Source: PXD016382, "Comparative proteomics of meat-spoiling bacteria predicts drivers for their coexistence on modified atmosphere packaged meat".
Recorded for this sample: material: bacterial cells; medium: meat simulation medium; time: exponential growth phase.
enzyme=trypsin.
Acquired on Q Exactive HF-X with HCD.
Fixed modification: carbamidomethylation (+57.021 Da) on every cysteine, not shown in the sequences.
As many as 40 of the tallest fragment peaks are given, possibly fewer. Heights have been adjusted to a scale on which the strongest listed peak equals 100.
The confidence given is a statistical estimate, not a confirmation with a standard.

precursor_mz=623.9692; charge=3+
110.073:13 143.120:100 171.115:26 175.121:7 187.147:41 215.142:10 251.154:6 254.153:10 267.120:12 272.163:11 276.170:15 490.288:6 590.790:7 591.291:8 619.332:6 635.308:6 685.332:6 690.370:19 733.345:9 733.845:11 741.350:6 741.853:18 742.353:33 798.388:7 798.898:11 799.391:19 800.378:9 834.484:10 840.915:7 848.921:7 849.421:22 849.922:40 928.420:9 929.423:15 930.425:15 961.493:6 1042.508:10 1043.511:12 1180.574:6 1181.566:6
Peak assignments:
m/z 175.121: y1
m/z 490.288: y4
m/z 619.332: y5
m/z 690.370: y6
m/z 251.154: b2
m/z 110.073: imm. H
Best hit: HLTSNNNENGVAEAIMR
Estimated confidence: leaning, 80%
Precursor neutral mass: 1868.886 Da